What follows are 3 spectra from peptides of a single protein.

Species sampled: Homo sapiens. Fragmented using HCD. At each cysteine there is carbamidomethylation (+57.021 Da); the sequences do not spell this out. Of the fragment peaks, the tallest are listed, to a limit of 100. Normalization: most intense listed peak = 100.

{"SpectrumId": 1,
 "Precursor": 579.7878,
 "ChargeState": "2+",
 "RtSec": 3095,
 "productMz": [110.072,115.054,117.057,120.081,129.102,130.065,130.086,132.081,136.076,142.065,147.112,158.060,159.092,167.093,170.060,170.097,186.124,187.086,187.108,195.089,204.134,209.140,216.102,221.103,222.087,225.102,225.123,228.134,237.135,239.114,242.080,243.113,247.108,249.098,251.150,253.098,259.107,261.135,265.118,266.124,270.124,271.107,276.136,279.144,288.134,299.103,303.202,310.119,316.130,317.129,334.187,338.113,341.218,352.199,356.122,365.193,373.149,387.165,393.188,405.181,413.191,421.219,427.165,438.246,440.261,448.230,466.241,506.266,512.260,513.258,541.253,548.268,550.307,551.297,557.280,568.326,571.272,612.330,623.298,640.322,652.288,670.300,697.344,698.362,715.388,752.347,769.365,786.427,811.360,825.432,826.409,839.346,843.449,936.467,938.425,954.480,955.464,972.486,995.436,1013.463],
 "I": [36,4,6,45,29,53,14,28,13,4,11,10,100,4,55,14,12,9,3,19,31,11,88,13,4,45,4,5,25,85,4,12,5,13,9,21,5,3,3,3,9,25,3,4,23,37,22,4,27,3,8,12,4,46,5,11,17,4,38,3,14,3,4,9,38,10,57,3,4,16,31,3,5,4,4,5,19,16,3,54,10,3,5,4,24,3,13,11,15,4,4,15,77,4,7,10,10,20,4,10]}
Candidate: WEGAFQHVGK
Confidence: 99%
Peak labels:
| m/z | ion |
|---|---|
| 147.112 | y_1 |
| 204.134 | y_2 |
| 303.202 | y_3 |
| 440.261 | y_4 |
| 568.326 | y_5 |
| 715.388 | y_6 |
| 786.427 | y_7 |
| 843.449 | y_8 |
| 972.486 | y_9 |
| 316.130 | b_2 |
| 373.149 | b_3 |
| 129.102 | y_1-H2O |
| 130.086 | y_1-NH3 |
| 186.124 | y_2-H2O |
| 187.108 | y_2-NH3 |
| 551.297 | y_5-NH3 |
| 698.362 | y_6-NH3 |
| 826.409 | y_8-NH3 |
| 954.480 | y_9-H2O |
| 955.464 | y_9-NH3 |
| 839.346 | b_7-NH3 |
| 938.425 | b_8-NH3 |
| 995.436 | b_9-NH3 |
| 288.134 | a_2 |
| 571.272 | prec-NH3 2+ |
| 276.136 | int(GAF) |
| 365.193 | int(QHV) |
| 413.191 | int(FQH) |
| 512.260 | int(FQHV) |
| 110.072 | imm(H) |
| 120.081 | imm(F) |
| 159.092 | imm(W) |

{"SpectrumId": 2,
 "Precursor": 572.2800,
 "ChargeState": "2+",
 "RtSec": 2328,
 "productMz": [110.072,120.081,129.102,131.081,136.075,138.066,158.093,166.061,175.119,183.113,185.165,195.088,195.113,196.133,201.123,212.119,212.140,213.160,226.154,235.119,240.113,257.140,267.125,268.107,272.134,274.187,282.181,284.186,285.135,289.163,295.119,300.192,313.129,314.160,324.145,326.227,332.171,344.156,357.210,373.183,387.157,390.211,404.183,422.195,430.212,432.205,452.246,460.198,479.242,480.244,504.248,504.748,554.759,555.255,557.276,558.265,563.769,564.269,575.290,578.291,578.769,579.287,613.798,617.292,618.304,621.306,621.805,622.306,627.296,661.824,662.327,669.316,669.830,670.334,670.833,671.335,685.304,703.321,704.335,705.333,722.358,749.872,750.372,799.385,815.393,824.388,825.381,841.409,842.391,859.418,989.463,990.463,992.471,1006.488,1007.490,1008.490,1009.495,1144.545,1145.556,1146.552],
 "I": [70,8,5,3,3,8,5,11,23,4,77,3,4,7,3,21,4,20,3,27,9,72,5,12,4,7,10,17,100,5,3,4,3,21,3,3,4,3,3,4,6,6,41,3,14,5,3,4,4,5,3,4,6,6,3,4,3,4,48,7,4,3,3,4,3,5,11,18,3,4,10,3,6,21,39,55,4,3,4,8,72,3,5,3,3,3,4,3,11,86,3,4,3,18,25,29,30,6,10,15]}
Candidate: HFHFGQTNR
Confidence: 90%
Peak labels:
| m/z | ion |
|---|---|
| 175.119 | y_1 |
| 289.163 | y_2 |
| 390.211 | y_3 |
| 575.290 | y_5 |
| 722.358 | y_6 |
| 859.418 | y_7 |
| 430.212 | y_7 2+ |
| 1006.488 | y_8 |
| 285.135 | b_2 |
| 422.195 | b_3 |
| 158.093 | y_1-NH3 |
| 272.134 | y_2-NH3 |
| 373.183 | y_3-NH3 |
| 557.276 | y_5-H2O |
| 558.265 | y_5-NH3 |
| 705.333 | y_6-NH3 |
| 841.409 | y_7-H2O |
| 842.391 | y_7-NH3 |
| 989.463 | y_8-NH3 |
| 267.125 | b_2-H2O |
| 404.183 | b_3-H2O |
| 257.140 | a_2 |
| 563.769 | prec-NH3 2+ |
| 344.156 | int(QTN) |
| 432.205 | int(FHF) |
| 110.072 | imm(H) |
| 120.081 | imm(F) |
| 564.269 | prec-NH3 2+ 13C |
| 990.463 | y_8-NH3 13C |

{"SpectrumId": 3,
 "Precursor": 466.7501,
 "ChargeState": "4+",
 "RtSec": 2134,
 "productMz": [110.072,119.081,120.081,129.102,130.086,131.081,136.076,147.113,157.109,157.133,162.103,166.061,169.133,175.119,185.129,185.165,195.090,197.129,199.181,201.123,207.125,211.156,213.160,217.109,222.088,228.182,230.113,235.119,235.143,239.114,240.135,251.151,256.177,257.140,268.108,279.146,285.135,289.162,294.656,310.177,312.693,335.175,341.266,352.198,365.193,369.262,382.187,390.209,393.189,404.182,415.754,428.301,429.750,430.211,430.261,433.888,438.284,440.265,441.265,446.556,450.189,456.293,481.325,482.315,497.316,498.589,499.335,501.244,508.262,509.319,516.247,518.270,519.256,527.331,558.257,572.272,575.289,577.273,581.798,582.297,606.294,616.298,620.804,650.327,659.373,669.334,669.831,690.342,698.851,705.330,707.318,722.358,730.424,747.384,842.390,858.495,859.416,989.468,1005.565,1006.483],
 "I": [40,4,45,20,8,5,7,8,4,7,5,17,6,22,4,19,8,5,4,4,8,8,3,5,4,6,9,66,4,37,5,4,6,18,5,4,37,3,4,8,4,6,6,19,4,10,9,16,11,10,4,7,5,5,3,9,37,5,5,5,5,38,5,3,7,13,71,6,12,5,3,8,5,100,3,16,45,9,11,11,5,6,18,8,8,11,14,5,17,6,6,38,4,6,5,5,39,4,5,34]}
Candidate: RVLSAPPHFHFGQTNR
Confidence: 99%
Peak labels:
| m/z | ion |
|---|---|
| 175.119 | y_1 |
| 289.162 | y_2 |
| 390.209 | y_3 |
| 518.270 | y_4 |
| 575.289 | y_5 |
| 722.358 | y_6 |
| 859.416 | y_7 |
| 430.211 | y_7 2+ |
| 1006.483 | y_8 |
| 572.272 | y_9 2+ |
| 620.804 | y_10 2+ |
| 669.334 | y_11 2+ |
| 446.556 | y_11 3+ |
| 256.177 | b_2 |
| 369.262 | b_3 |
| 456.293 | b_4 |
| 527.331 | b_5 |
| 312.693 | b_6 2+ |
| 858.495 | b_8 |
| 429.750 | b_8 2+ |
| 1005.565 | b_9 |
| 157.109 | y_1-H2O |
| 501.244 | y_4-NH3 |
| 558.257 | y_5-NH3 |
| 279.146 | y_5-H2O 2+ |
| 705.330 | y_6-NH3 |
| 842.390 | y_7-NH3 |
| 989.468 | y_8-NH3 |
| 120.081 | b_2-NH3 2+ |
| 438.284 | b_4-H2O |
| 509.319 | b_5-H2O |
| 228.182 | a_2 |
| 341.266 | a_3 |
| 428.301 | a_4 |
| 499.335 | a_5 |
| 185.165 | int(VL-CO) |
| 201.123 | int(LS) |
| 207.125 | int(PH-CO) |
| 213.160 | int(VL) |
| 230.113 | int(QT) |
| 235.119 | int(PH) |
| 257.140 | int(HF-CO) |
| 285.135 | int(HF) |
| 382.187 | int(PHF) |
| 616.298 | int(PPHFH) |
| 110.072 | imm(H) |
| 669.831 | y_11 2+ 13C |

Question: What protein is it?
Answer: Elongation factor 1-gamma (EEF1G, P26641).

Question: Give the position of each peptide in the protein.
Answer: RVLSAPPHFHFGQTNR (30-45), HFHFGQTNR (37-45), WEGAFQHVGK (419-428).

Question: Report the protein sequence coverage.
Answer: covered=26; length=437 residues; coverage=6%